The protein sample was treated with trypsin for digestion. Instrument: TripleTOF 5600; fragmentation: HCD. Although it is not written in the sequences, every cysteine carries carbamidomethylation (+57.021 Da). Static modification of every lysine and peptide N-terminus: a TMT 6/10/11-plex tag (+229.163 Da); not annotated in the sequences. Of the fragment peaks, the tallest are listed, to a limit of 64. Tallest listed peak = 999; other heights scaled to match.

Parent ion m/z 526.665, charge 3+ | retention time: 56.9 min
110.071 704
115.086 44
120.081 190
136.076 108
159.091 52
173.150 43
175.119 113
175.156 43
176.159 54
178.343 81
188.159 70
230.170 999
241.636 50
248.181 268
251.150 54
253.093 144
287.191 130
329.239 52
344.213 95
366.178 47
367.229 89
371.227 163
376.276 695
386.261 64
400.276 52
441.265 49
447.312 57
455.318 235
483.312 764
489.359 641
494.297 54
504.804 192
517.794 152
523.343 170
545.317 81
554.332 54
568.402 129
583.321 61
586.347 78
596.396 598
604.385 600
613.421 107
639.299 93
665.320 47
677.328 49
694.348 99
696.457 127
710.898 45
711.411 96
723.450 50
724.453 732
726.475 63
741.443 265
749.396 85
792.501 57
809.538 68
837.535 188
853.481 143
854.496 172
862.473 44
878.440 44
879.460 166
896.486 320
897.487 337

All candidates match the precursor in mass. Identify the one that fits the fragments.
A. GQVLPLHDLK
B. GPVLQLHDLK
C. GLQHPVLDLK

The peptide is GPVLQLHDLK (B).

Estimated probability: 99%
Annotation:
H immonium	110.07
tag ion	230.17
int LH	251.15
int HD	253.09
b1	287.19
int LHD	366.18
y4++	371.23
y1	376.28
a3	455.32
b3	483.31
y2	489.36
b8++	545.32
a4	568.40
b4	596.40
y3	604.39
a5	696.46
b5	724.45
y4	741.44
a6	809.54
b6	837.54